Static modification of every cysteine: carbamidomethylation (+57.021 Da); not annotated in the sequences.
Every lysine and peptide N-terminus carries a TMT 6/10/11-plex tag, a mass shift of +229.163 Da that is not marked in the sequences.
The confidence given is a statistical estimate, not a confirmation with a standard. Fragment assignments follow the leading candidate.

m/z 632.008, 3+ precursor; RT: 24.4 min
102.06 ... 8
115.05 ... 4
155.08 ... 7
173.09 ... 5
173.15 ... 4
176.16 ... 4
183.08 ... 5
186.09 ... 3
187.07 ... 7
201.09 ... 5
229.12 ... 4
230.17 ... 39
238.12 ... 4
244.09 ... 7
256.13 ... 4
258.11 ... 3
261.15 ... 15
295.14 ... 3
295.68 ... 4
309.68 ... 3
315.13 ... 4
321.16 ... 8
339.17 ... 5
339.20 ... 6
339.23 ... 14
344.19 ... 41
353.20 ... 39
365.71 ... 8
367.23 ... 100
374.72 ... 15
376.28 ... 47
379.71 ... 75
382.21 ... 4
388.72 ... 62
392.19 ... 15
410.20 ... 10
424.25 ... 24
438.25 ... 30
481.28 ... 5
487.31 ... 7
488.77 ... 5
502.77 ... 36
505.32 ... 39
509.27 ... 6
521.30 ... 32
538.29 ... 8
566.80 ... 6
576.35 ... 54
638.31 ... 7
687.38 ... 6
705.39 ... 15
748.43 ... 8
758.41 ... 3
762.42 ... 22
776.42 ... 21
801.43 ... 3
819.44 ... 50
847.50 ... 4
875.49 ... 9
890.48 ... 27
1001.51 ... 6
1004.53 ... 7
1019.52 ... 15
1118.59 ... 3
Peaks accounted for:
b1: 367.23
b6-H2O^2: 379.71
b6^2: 388.72
y3: 576.35
y6: 819.44
y1: 376.28
b5-H2O^2: 344.19
b5^2: 353.20
intact tag: 230.17
y2: 505.32
b8^2: 502.77
b3: 521.30
b7^2: 438.25
y7: 890.48
y5: 762.42
b6: 776.42
b3^2: 261.15
b5: 705.39
y8: 1019.52
a1: 339.23
internal PGPSA: 410.20
b7: 875.49
E immonium: 102.06
b9^2: 538.29
a6: 748.43
b8: 1004.53
internal GE: 187.07
internal PG: 155.08
y2-H2O: 487.31
internal GGE: 244.09
b10^2: 566.80
y8-H2O: 1001.51
internal PGPSAV: 509.27
b5-H2O: 687.38
internal EA-H2O: 183.08
internal EA: 201.09
internal EA-CO: 173.09
internal PGPS: 339.17
internal PSA-H2O: 238.12
internal EAGG: 315.13
internal PSA: 256.13
internal VE: 229.12
internal GG: 115.05
a7: 847.50
internal EAG: 258.11
y6-H2O: 801.43
b6-H2O: 758.41
b4^2: 309.68
y9: 1118.59
internal AGG: 186.09
Suggested sequence: HPGPSAVEAGGEAEK
Assignment confidence: 99%
Next best: -
Modifications: only the fixed ones | Calculated monoisotopic mass: 1892.9998 Da | Intensity explained: 89% | Backbone bonds with an ion: 12 of 14

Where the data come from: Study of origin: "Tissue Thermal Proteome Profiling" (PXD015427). The sample material stems from Rattus norvegicus. Digest: trypsin. MS2 spectra: HCD, acquired on Q Exactive.